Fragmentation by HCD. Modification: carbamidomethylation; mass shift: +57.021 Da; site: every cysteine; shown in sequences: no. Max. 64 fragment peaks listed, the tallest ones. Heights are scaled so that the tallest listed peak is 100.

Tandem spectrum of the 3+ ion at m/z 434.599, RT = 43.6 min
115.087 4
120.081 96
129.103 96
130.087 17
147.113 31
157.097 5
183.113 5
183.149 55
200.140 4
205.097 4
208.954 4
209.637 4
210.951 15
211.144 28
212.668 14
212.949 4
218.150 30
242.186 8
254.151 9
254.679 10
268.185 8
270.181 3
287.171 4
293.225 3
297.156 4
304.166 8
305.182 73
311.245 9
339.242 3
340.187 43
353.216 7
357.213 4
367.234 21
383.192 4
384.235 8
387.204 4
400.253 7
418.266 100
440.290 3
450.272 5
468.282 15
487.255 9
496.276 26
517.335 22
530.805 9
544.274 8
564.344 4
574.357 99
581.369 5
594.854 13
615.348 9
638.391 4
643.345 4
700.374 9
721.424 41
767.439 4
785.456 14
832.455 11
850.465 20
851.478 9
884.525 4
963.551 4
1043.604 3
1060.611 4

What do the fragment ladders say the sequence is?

The neutral mass is 1300.775 Da for the 3+ precursor at m/z 434.599.

y ladder, read from the C-terminal end, beginning with water plus a proton (19.018):
y1 147.113: +128.095 = K
y2 218.150: +71.037 = A
y3 305.182: +87.032 = S
y4 418.266: +113.084 = L/I
y5 517.335: +99.069 = V
y6 574.357: +57.022 = G
y7 721.424: +147.067 = F
y8 850.465: +129.041 = E
y9 963.551: +113.086 = L/I
y10 1060.611: +97.060 = P
The gap from the last y ion to the whole peptide (MH+) is 241.17, which corresponds to a gap (could be K + L/I, in either order)

b-ion ladder, read starting at the N-terminus, from a single proton (1.007):
b2 242.186: +241.179 = a gap (could be K + L/I, in either order)
b3 339.242: +97.056 = P
b5 581.369: +242.127 = a gap (could be E + L/I, or K + N, in either order)
b7 785.456: +204.087 = a gap (could be F + G, in either order)
b8 884.525: +99.069 = V

Reading, N- to C-terminus: [gap 241.179]PLEFGVLSAK (unresolved stretches are given as masses). L stands for leucine or isoleucine, which have the same mass.

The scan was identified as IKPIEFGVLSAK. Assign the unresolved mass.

241.179: IK, 241.179 by calculation
Whole peptide: calculated 1300.775 Da, measured 1300.775.

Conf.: 99%
Labelled peaks: 147.113: y1+ +K, 218.150: y2+ +A, 305.182: y3+ +S, 418.266: y4+ +L, 209.637: y4++, 517.335: y5+ +V, 574.357: y6+ +G, 721.424: y7+ +F, 850.465: y8+ +E, 963.551: y9+ +I, 1060.611: y10+ +P, 530.805: y10++, 594.854: y11++ +K, 242.186: b2+ +IK, 339.242: b3+ +P, 581.369: b5+ +IE, 785.456: b7+ +FG, 884.525: b8+ +V, 129.103: y1-H2O+, 130.087: y1-NH3+, 200.140: y2-H2O+, 287.171: y3-H2O+, 400.253: y4-H2O+, 832.455: y8-H2O+, 564.344: b5-NH3+, 767.439: b7-H2O+, 311.245: a3+, 157.097: GV internal, 183.149: PI-CO internal, 205.097: FG internal, 211.144: PI internal, 270.181: GVL internal, 304.166: FGV internal, 340.187: PIE internal, 357.213: GVLS internal, 468.282: KPIE internal, 487.255: PIEF internal, 544.274: PIEFG internal, 643.345: PIEFGV internal, 120.081: F immonium